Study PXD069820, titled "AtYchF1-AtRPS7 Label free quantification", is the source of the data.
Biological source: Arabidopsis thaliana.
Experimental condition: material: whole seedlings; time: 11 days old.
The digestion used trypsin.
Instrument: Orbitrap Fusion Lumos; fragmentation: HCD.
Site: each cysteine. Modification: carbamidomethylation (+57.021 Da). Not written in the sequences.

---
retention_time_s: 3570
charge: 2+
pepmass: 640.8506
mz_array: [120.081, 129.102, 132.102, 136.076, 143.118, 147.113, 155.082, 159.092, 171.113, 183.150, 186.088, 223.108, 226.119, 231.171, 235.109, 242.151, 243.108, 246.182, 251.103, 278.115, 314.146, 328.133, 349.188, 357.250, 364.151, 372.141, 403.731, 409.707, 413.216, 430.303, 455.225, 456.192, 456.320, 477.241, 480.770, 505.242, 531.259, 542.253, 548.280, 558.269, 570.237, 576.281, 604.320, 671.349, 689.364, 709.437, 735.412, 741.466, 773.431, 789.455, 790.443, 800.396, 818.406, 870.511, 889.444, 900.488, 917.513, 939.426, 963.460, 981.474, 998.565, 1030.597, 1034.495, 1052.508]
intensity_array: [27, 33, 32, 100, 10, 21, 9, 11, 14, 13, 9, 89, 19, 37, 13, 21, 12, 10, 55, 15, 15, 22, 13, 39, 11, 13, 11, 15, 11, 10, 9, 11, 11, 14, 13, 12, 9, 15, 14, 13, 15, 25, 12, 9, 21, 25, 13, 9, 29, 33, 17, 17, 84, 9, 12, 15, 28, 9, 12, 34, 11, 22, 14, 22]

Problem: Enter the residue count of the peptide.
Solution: 11 residues in total.

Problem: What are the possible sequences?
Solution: SYLQDMLALVK [almost certain, 99%]

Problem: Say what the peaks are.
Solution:
mz,ion
136.076,imm(Y)
223.108,a2
251.103,b2
129.102,y1-H2O
789.455,y7
917.513,y8
1030.597,y9
147.113,y1
900.488,y8-NH3
430.303,y4
246.182,y2

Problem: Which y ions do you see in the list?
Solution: y1, y2, y4, y7, y8 and y9.

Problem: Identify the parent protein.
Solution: Cytochrome b-c1 complex subunit 7-2, mitochondrial (QCR7-2, F4JWS8), residues 92 to 102.

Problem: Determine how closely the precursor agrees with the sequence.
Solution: m/z calculated: 640.8496. Resulting error: +1.6 ppm.

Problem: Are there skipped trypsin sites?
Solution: Zero missed sites.